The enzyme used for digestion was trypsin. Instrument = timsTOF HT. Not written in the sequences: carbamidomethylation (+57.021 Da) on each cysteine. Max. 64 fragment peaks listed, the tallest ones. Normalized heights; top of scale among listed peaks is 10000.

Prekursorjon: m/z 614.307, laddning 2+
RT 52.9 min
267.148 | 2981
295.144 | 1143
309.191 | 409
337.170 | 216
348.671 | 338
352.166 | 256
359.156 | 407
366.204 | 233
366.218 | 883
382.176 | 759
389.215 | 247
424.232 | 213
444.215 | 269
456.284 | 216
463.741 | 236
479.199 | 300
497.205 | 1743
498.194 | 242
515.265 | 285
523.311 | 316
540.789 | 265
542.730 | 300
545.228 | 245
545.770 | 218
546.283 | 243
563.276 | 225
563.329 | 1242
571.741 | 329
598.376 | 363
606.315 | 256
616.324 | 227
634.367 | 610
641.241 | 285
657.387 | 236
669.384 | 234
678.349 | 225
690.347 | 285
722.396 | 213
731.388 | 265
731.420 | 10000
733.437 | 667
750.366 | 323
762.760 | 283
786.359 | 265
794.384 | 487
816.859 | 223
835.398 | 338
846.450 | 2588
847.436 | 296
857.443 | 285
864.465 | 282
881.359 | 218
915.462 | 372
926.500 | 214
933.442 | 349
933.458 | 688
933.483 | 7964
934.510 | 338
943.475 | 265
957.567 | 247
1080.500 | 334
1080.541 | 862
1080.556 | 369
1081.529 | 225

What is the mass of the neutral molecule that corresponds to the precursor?
1226.599 Da, i.e. (m/z − 1.00728) × 2.

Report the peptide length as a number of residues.
11 residues in total.

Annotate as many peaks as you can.
563.329 -> y5, 634.367 -> y6, 731.420 -> y7, 366.218 -> y7^2, 846.450 -> y8, 933.483 -> y9, 1080.541 -> y10, 295.144 -> b2, 382.176 -> b3, 497.205 -> b4, 835.398 -> b8, 915.462 -> y9-H2O, 267.148 -> a2, 389.215 -> internal AGLF

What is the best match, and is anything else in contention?
FFSDPAGLFAR [very high]